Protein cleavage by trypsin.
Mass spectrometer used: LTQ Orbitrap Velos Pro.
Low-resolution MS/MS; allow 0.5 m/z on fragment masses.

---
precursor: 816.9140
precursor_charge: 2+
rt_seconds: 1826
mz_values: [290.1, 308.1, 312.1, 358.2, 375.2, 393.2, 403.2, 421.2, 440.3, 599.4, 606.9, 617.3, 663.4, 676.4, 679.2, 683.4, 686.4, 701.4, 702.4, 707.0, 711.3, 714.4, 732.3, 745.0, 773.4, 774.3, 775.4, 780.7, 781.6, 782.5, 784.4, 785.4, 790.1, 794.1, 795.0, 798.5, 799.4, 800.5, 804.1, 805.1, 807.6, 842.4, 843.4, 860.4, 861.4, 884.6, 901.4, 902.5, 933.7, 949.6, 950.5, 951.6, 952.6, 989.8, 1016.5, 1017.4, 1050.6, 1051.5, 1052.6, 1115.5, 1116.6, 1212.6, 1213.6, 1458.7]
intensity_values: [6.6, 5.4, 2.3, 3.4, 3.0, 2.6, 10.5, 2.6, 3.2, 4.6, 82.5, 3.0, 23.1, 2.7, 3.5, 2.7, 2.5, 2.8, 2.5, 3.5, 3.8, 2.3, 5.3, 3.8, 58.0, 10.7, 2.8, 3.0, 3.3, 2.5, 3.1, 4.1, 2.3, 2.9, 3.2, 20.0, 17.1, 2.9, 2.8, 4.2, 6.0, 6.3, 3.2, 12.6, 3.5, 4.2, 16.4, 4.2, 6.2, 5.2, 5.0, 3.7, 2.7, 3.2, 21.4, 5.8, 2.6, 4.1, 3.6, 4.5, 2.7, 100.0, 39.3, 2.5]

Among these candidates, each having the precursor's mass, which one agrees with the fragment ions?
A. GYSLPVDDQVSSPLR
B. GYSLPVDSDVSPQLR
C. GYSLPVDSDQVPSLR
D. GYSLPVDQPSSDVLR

Pick D, GYSLPVDQPSSDVLR.

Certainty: 99%
Fragment matches: 676.4: y6 | 773.4: y7 | 901.4: y8 | 1016.5: y9 | 1115.5: y10 | 1212.6: y11 | 606.9: y11++ | 663.4: y12++ | 707.0: y13++ | 308.1: b3 | 421.2: b4 | 617.3: b6 | 732.3: b7 | 860.4: b8 | 1458.7: b14 | 290.1: b3-H2O | 403.2: b4-H2O | 599.4: b6-H2O | 714.4: b7-H2O | 842.4: b8-H2O | 393.2: a4 | 774.3: y7 iso1 | 861.4: b8 iso1 | 902.5: y8 iso1 | 1017.4: y9 iso1 | 1116.6: y10 iso1 | 1213.6: y11 iso1